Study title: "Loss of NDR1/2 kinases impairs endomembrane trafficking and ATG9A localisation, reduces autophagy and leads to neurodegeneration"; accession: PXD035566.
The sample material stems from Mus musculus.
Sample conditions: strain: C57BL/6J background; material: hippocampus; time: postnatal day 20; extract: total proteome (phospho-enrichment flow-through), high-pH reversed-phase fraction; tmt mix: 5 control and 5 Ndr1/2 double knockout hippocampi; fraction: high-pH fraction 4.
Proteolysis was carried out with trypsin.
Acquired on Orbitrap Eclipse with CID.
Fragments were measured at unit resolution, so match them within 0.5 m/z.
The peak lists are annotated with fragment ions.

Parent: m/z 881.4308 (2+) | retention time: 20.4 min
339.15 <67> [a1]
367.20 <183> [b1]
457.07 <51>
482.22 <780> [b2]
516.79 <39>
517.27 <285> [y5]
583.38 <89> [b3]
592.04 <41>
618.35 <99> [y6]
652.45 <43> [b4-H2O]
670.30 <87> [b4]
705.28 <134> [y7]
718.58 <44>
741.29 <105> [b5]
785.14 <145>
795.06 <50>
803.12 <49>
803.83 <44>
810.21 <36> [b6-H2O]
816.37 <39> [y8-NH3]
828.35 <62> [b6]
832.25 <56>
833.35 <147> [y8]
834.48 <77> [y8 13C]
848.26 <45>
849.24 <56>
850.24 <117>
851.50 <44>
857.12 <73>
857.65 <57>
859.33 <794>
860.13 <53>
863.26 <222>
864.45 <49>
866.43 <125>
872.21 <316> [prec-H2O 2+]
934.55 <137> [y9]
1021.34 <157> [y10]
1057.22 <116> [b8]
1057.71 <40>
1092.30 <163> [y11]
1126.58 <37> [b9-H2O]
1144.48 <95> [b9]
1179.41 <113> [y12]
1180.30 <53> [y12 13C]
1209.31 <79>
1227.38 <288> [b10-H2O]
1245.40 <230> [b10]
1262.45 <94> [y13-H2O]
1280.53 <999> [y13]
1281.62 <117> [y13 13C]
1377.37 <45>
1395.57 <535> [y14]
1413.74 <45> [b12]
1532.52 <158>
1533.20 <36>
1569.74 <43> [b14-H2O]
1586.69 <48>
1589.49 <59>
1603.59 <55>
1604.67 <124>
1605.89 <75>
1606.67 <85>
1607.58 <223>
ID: (tmt)-HDTSASTQSTPASSR (prob. 99%)
Mods: a TMT 6/10/11-plex tag on the N-terminus
Chemical formula: C67[13C]4H117N22[15N]O29
Calculated monoisotopic mass: 1760.8492 Da
Matched intensity: 64%
Cleavages seen: 11 of 14
Species: Mus musculus
Precursor neutral mass: 1760.847 Da
Order not fixed by the main ion series: P11-A12, S13-R15